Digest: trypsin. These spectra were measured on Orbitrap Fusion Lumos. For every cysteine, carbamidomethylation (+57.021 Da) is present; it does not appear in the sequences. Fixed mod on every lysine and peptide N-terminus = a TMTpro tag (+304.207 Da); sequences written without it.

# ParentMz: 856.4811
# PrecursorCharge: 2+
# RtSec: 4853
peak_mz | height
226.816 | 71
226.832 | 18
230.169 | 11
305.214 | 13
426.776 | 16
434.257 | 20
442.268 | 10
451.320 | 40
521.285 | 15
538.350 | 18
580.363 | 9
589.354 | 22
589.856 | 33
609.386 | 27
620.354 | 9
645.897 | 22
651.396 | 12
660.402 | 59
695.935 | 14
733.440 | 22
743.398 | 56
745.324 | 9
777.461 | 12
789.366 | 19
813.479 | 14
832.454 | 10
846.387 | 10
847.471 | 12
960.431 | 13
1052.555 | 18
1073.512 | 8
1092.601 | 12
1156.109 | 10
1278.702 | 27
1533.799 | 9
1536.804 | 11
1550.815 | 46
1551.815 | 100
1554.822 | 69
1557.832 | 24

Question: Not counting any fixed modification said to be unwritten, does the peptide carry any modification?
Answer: No modification to report.

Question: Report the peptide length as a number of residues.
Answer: The peptide is 13 residues long.

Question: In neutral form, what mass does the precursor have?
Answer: 1710.948 Da, where the mass equals 2 times (m/z − 1.00728).

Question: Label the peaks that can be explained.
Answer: intact tag at 305.214; b1 at 434.257; b2 at 521.285; b3 at 620.354; y6 at 660.402; b4 at 733.440; y8 at 832.454; precursor-H2O^2 at 847.471; b7 at 1052.555; y10 at 1092.601; y12 at 1278.702

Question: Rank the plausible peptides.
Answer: ESVLFGDSTLALR [confident]

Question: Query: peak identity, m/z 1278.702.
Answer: m/z: 1278.702 | Ion: y12 | Description: the last 12 residues (SVLFGDSTLALR), charge 1+

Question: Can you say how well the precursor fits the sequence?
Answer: Error 0.0 ppm vs. calculated m/z 856.4811.

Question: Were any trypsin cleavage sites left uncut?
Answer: There are none.